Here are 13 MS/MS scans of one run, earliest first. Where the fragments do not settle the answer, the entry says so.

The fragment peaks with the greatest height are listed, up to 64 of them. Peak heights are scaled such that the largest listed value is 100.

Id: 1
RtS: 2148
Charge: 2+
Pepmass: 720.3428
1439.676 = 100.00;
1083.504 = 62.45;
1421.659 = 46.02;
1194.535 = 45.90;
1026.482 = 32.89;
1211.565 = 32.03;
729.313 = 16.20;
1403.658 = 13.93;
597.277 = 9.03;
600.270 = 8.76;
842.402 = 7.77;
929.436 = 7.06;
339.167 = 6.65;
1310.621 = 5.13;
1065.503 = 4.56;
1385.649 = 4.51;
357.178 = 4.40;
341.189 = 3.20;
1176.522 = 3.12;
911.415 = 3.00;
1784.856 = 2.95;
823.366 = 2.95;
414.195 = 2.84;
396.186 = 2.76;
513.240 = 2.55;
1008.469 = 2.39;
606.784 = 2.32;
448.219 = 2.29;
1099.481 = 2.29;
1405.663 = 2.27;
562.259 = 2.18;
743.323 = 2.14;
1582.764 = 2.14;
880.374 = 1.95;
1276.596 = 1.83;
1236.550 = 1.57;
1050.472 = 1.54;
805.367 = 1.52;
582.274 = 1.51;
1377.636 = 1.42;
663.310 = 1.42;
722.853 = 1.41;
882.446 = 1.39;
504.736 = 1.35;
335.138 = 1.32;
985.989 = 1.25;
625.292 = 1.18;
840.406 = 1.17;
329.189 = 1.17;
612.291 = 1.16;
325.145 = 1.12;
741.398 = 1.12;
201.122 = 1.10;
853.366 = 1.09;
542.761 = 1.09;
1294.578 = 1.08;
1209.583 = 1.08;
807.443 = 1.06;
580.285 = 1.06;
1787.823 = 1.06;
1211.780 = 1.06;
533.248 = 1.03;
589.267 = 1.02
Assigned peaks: {"201.122": "a2", "339.167": "b3-H2O", "341.189": "y3", "357.178": "b3", "396.186": "b4-H2O", "414.195": "b4", "504.736": "y10-H2O++", "513.240": "y5", "533.248": "y11-H2O++", "582.274": "y6-H2O", "597.277": "y12-H2O++", "600.270": "y6", "729.313": "y7", "840.406": "b8", "842.402": "y8", "911.415": "y9-H2O", "929.436": "y9", "1008.469": "y10-H2O", "1026.482": "y10", "1065.503": "y11-H2O", "1083.504": "y11", "1099.481": "b11", "1194.535": "y12-NH3", "1211.565": "y12", "1236.550": "b12", "1310.621": "y13", "1439.676": "precursor"}
Plausible peptides:
1) EVQGPSLESGDHGK, 99%
Observed mass: 1438.671 Da

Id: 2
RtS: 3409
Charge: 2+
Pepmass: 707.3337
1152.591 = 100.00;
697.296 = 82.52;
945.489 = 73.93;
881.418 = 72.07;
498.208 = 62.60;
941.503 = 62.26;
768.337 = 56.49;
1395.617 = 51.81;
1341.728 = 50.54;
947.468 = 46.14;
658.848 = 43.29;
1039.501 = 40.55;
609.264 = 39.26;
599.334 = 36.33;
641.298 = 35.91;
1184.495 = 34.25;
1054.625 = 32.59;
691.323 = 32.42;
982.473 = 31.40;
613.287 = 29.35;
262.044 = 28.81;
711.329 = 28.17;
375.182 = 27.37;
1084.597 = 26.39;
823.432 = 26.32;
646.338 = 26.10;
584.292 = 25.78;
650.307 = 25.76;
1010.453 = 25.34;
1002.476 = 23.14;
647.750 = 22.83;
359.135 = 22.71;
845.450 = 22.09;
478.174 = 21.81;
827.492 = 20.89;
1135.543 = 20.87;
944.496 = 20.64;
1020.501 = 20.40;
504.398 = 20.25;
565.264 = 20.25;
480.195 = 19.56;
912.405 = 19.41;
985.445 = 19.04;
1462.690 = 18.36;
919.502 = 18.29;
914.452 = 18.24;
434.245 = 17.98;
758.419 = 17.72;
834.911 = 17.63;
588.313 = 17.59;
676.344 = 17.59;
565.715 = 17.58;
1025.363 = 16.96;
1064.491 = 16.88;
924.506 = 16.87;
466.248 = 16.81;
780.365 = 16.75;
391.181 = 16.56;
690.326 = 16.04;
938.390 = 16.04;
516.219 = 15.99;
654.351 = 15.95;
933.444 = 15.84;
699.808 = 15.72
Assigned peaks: {"516.219": "b5-NH3", "599.334": "y6-H3PO4", "641.298": "y12-H2O++", "650.307": "y12++", "697.296": "y6", "768.337": "y7", "881.418": "y8", "941.503": "y10-H3PO4", "982.473": "y9", "1039.501": "y10", "1135.543": "y11-NH3", "1152.591": "y11"}
Plausible peptides:
1) NM[Oxidation]LGTLAGANS[Phospho]LR, 95%
Observed mass: 1412.653 Da

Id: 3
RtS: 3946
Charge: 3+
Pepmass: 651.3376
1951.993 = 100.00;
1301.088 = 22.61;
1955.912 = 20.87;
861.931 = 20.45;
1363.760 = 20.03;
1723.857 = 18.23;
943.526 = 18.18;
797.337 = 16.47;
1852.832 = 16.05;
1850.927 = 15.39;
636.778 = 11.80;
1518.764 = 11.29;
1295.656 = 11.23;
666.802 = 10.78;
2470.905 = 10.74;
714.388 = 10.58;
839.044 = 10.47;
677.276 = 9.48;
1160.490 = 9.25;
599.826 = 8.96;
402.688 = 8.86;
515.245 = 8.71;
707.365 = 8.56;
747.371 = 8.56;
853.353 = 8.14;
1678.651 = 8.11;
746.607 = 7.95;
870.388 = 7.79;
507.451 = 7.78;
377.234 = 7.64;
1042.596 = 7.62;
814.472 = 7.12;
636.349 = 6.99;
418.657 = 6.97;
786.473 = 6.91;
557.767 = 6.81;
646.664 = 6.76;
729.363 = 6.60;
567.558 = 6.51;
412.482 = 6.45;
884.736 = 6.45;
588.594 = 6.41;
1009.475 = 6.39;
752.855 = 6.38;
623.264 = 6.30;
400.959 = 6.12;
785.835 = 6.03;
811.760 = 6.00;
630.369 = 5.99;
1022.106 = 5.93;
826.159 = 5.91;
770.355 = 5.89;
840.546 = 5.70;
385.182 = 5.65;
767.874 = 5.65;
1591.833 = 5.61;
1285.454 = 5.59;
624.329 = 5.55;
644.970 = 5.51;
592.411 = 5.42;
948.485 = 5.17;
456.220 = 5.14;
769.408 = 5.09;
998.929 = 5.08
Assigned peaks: {"797.337": "b7", "814.472": "y7", "861.931": "y15++", "943.526": "y8", "1009.475": "b9", "1042.596": "y9", "1363.760": "y12", "1850.927": "y16", "1951.993": "precursor"}
Plausible peptides:
1) TKEN[Deamidated]DAHLVEVNLNNIK, 80%
Observed mass: 1950.991 Da

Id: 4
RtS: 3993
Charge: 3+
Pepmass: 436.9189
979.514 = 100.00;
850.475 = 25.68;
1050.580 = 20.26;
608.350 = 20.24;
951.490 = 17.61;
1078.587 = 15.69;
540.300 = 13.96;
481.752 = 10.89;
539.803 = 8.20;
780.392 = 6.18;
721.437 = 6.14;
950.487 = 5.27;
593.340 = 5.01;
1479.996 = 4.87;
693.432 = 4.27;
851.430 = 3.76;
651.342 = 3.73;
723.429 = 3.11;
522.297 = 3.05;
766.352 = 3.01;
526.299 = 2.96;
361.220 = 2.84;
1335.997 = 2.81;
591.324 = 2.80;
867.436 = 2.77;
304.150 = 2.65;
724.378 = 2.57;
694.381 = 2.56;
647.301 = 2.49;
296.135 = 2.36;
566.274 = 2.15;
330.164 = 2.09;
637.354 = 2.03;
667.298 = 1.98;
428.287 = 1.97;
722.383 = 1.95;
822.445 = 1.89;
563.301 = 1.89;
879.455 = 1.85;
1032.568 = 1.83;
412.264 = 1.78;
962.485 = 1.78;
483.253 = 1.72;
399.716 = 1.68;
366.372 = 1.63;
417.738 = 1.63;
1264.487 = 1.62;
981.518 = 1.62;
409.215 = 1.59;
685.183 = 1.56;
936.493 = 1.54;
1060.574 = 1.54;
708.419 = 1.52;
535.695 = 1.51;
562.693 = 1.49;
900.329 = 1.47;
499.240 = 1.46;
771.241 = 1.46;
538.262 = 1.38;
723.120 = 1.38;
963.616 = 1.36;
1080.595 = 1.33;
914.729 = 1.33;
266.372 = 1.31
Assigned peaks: {"296.135": "internal TGH", "361.220": "b7++", "409.215": "internal LTGH", "481.752": "b9-NH3++", "539.803": "b10++", "591.324": "b6-NH3", "608.350": "b6", "721.437": "b7", "850.475": "b8", "962.485": "b9-NH3", "979.514": "b9", "1060.574": "b10-H2O", "1078.587": "b10"}
Plausible peptides:
1) KALTGHLEEVVL, 55%
Observed mass: 1307.735 Da

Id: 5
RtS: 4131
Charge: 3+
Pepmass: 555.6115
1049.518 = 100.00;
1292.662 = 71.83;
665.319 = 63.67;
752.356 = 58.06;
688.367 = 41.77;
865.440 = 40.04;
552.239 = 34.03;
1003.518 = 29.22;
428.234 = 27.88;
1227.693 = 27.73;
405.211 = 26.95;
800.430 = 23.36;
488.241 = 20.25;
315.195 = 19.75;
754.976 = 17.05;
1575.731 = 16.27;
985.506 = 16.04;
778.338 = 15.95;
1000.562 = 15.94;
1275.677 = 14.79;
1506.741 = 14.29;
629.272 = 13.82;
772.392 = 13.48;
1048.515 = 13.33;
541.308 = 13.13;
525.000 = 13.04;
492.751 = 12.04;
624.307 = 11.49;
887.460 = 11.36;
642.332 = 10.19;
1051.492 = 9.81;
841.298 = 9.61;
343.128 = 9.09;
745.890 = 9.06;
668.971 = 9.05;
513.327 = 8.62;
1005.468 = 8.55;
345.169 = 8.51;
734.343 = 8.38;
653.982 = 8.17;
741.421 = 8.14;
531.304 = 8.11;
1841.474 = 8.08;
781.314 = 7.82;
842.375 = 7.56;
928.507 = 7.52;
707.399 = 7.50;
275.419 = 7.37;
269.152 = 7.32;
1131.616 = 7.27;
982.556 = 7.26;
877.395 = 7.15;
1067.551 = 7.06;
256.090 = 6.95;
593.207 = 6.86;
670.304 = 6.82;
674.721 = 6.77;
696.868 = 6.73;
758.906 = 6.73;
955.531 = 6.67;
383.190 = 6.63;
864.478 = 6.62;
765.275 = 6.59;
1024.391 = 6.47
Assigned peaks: {"256.090": "b3-H2O", "405.211": "y3", "488.241": "y4-CH4SO", "541.308": "internal PKW[Oxidation]I", "552.239": "y4", "665.319": "y5", "734.343": "y6-H2O", "741.421": "internal PKW[Oxidation]ISI", "752.356": "y6", "865.440": "y7", "1003.518": "y8-CH4SO", "1049.518": "y8-H2O", "1131.616": "y9-CH4SO", "1292.662": "y10", "1506.741": "y12"}
Plausible peptides:
1) GTDVPKW[Oxidation]ISIM[Oxidation]TER, 55%
2) GTDVP[Oxidation]KWISIM[Oxidation]TER, 15%
Observed mass: 1663.813 Da

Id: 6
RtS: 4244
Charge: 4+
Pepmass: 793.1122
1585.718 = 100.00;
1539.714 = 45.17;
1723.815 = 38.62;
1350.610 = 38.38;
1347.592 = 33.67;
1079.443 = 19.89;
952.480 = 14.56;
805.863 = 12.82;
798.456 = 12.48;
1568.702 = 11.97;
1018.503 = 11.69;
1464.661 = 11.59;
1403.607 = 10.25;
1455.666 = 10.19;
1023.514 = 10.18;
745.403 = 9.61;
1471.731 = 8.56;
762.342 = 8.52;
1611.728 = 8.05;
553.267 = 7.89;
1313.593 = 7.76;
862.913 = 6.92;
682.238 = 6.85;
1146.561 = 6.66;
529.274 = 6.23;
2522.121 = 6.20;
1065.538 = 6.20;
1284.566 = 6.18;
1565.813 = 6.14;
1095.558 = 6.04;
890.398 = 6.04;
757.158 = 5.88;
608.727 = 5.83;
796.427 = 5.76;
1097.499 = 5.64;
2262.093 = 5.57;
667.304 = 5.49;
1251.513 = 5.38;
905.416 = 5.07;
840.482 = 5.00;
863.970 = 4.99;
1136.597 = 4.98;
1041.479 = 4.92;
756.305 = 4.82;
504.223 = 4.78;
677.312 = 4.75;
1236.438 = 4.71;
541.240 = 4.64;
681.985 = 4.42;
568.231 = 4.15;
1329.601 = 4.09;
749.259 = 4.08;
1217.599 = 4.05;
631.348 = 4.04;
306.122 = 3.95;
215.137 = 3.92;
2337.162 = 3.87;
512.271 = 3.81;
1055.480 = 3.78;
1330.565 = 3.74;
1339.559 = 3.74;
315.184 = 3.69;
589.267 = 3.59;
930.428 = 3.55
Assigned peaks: no assignments
Plausible peptides: unknown
Observed mass: 3168.420 Da

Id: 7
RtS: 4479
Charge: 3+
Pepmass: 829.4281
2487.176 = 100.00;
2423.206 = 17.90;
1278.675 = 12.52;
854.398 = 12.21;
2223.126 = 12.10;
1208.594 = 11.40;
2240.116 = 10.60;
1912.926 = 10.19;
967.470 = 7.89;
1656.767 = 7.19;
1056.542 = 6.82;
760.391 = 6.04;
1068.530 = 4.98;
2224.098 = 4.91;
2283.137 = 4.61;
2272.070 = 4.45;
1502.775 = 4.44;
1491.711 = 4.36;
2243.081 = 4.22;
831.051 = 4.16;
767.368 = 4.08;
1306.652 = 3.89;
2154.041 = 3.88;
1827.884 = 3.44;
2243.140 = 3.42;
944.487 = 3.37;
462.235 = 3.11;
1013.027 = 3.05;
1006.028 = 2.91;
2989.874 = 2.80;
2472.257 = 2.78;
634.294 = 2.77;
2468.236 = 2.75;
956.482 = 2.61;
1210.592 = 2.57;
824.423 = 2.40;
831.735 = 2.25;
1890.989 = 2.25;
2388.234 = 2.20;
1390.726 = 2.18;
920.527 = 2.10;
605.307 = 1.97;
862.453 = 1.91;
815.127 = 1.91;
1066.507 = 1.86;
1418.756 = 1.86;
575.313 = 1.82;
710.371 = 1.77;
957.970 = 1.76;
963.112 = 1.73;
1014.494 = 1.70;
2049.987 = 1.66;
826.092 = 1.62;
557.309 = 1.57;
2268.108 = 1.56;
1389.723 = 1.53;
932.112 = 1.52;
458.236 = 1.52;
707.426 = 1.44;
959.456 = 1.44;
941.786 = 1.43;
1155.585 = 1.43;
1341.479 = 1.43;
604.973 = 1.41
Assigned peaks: {"462.235": "b4", "557.309": "b5-H2O", "575.313": "b5", "634.294": "internal PHENK[Formyl]", "760.391": "b13++", "767.368": "y6", "854.398": "y7", "956.482": "y16++", "967.470": "y8", "1013.027": "y17++", "1056.542": "y18++", "1068.530": "y9", "1208.594": "b10", "1278.675": "y11", "1418.756": "b12", "1502.775": "b13-NH3", "2223.126": "y19-NH3", "2240.116": "y19"}
Plausible peptides:
1) VFQSLPHENK[Formyl]PLTLSNYQTNK, 40%
Observed mass: 2485.262 Da

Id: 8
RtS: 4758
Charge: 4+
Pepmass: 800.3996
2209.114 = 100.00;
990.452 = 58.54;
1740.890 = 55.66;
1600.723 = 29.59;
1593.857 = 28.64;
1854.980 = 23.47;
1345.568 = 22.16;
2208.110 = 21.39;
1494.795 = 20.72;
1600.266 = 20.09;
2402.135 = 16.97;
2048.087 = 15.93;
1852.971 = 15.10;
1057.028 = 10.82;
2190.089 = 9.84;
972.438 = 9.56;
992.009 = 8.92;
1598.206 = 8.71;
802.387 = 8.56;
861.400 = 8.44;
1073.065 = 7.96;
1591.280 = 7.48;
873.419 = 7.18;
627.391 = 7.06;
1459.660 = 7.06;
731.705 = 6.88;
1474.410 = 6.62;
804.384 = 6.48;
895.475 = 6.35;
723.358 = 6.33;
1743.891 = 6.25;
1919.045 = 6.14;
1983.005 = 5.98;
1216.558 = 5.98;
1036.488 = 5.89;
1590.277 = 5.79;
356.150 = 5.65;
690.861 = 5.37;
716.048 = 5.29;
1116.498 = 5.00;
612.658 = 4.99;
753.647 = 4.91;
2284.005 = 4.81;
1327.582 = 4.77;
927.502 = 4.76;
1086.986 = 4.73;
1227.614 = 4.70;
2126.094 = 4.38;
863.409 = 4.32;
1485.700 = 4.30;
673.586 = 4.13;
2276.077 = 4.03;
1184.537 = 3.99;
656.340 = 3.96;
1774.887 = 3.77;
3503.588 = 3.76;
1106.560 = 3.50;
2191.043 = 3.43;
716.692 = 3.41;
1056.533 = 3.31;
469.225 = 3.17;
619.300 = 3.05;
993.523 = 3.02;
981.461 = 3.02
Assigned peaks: {"469.225": "internal PEEL", "627.391": "y5", "804.384": "b7", "861.400": "b8", "927.502": "y15++", "972.438": "b9-H2O", "990.452": "b9", "992.009": "y16++", "1056.533": "y17++", "1216.558": "b11", "1327.582": "b12-H2O", "1345.568": "b12", "1494.795": "y12", "1593.857": "y13", "1740.890": "y14", "1983.005": "y16", "2209.114": "y18"}
Plausible peptides:
1) KLNFN[Deamidated]GEGEPEELM[Oxidation]VDNWRPAQPLKNR, 70%
2) KLN[Deamidated]FNGEGEPEELM[Oxidation]VDNWRPAQPLKNR, 15%
Observed mass: 3197.569 Da

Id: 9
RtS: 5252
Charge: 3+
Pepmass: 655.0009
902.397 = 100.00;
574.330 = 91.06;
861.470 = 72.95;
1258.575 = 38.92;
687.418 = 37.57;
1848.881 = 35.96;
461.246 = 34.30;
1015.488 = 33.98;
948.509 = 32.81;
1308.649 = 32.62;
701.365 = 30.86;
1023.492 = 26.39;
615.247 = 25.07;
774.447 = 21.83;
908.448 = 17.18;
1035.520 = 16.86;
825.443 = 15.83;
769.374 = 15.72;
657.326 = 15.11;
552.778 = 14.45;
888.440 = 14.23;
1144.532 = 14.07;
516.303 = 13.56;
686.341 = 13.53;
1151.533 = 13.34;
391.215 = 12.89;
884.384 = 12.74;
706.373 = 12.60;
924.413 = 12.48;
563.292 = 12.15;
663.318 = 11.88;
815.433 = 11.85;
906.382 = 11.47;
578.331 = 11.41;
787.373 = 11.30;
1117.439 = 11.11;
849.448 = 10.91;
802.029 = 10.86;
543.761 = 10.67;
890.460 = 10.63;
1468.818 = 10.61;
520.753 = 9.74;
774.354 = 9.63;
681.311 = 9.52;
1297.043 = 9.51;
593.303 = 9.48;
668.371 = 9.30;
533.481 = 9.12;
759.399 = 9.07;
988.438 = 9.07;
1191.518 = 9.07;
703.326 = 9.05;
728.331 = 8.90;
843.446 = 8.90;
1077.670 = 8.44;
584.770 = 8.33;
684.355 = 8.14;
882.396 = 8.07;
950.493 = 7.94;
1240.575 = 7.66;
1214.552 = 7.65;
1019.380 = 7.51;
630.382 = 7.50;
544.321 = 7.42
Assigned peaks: {"461.246": "y4", "574.330": "y5", "687.418": "y6", "774.447": "y7", "787.373": "b7", "861.470": "y8", "884.384": "b8-H2O", "902.397": "b8", "948.509": "y9", "1015.488": "b9", "1258.575": "b12-H2O"}
Plausible peptides:
1) SSIHSFQDLSSSILAQSR, 90%
Observed mass: 1961.981 Da

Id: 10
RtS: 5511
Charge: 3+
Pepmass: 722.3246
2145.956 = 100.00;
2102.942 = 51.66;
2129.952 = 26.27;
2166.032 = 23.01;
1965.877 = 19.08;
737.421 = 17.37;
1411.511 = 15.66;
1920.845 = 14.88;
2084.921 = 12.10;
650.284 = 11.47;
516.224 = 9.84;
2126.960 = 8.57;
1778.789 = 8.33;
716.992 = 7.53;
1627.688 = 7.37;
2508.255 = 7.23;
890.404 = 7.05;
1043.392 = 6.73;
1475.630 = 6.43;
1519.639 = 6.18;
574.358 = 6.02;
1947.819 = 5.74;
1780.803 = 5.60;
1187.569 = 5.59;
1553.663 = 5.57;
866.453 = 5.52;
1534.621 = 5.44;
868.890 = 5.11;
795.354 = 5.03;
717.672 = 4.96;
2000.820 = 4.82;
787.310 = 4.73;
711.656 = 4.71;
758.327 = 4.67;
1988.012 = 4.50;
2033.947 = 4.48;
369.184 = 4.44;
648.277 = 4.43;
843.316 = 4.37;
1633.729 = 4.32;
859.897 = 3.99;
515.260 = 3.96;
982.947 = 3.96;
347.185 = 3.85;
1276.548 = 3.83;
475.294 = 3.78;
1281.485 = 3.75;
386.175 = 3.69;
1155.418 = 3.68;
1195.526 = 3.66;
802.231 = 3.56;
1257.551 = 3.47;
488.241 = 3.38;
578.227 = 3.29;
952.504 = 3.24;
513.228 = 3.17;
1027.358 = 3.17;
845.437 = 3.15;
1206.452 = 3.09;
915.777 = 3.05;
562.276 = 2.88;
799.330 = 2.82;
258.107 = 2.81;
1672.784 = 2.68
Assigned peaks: {"386.175": "b3", "475.294": "y4", "516.224": "b4-NH3", "562.276": "y9++", "574.358": "y5", "737.421": "y6", "866.453": "y7", "890.404": "y14++", "1276.548": "y10", "1411.511": "b11-NH3", "1519.639": "y12", "1965.877": "y15"}
Plausible peptides:
1) QAWFIENEEQEYVQTVK with an aluminium ion in place of three protons (+23.958 Da) (unlocalised), 90%
Observed mass: 2163.952 Da

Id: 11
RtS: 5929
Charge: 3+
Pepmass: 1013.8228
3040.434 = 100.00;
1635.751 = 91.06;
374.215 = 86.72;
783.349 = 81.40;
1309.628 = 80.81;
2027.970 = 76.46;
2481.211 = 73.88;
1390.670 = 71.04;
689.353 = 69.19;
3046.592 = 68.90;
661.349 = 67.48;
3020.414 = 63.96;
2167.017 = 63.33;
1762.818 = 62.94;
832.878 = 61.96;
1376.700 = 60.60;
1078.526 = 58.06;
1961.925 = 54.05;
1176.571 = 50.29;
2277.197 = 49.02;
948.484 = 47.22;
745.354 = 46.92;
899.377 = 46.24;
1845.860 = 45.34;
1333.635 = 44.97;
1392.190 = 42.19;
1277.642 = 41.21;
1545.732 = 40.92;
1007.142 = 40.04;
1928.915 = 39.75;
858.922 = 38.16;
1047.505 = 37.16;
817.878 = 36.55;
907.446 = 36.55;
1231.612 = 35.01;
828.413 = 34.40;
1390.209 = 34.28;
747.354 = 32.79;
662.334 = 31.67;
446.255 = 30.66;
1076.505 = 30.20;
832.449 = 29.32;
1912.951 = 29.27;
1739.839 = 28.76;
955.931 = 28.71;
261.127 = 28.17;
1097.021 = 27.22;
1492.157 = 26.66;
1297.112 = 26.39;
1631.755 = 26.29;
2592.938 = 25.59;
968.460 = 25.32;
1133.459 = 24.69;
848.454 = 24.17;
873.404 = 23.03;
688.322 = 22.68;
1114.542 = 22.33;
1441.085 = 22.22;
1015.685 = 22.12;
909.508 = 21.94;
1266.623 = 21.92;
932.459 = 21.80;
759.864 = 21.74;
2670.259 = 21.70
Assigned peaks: {"261.127": "b2", "374.215": "b3", "661.349": "y6", "688.322": "b6", "745.354": "b7", "858.922": "y15-NH3++", "873.404": "b8", "932.459": "b16++", "948.484": "y8", "1097.021": "b19++", "1176.571": "y10", "1231.612": "y21-H2O++", "1277.642": "y11", "1309.628": "b22-H2O++", "1333.635": "y23++", "1376.700": "y12", "1762.818": "b15", "1845.860": "b16-H2O", "2167.017": "y18"}
Plausible peptides:
1) M[Oxidation]LLADQGQSW[Dioxidation]KEEVVTVETWQEGSLK, 35%
Observed mass: 3038.447 Da

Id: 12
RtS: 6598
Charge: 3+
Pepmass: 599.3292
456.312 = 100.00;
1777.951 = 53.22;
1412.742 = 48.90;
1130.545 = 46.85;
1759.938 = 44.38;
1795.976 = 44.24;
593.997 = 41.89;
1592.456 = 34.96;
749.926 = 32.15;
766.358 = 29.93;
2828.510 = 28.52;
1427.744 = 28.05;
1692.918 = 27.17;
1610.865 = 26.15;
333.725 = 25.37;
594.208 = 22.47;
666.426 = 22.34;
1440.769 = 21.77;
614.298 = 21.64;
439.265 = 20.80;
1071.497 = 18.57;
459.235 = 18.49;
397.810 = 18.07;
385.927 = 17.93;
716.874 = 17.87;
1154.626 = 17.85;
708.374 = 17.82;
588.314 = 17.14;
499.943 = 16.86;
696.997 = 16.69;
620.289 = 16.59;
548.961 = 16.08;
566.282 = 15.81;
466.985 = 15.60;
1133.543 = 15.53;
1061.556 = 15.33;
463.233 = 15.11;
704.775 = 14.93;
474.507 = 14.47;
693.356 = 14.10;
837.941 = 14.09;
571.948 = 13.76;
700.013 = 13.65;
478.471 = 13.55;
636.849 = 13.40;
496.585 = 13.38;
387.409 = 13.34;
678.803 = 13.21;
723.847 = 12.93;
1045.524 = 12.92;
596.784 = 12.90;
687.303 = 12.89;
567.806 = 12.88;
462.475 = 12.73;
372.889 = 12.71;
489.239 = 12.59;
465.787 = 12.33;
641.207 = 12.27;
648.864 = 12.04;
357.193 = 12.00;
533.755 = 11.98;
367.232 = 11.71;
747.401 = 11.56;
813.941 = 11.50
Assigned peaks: no assignments
Plausible peptides: unassigned
Observed mass: 1794.966 Da

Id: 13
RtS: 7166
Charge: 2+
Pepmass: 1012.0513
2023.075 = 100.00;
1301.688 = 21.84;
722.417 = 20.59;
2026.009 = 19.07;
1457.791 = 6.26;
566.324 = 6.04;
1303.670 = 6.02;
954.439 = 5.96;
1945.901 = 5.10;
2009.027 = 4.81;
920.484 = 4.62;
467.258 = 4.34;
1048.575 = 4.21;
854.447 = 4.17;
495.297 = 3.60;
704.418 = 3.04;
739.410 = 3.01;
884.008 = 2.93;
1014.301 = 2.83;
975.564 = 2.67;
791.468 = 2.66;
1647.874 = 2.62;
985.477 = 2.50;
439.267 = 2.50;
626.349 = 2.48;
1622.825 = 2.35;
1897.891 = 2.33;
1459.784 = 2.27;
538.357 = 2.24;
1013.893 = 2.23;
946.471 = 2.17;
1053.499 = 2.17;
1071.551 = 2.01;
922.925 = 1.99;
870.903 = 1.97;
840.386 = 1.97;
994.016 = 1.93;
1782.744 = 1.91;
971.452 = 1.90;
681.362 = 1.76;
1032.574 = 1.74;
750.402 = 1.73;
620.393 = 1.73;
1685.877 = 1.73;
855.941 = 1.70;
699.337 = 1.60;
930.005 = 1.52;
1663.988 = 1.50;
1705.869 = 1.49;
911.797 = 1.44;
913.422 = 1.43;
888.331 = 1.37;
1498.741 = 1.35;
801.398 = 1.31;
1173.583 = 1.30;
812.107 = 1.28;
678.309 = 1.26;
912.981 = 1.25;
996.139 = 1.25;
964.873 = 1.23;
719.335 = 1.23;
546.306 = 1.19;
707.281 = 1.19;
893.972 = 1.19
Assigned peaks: {"439.267": "a6", "467.258": "b6", "566.324": "b7", "704.418": "b9-H2O", "722.417": "b9", "884.008": "y18++", "920.484": "y8", "975.564": "b12", "1032.574": "b13", "1301.688": "y13", "1457.791": "y15"}
Plausible peptides:
1) AGAGPLVGVPGVGAPTPFSFPK, 90%
Observed mass: 2022.088 Da

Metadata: Organism of origin: Homo sapiens. The sample: material: esophageal biopsy. Protein cleavage by trypsin. Acquisition instrument: timsTOF Pro 2.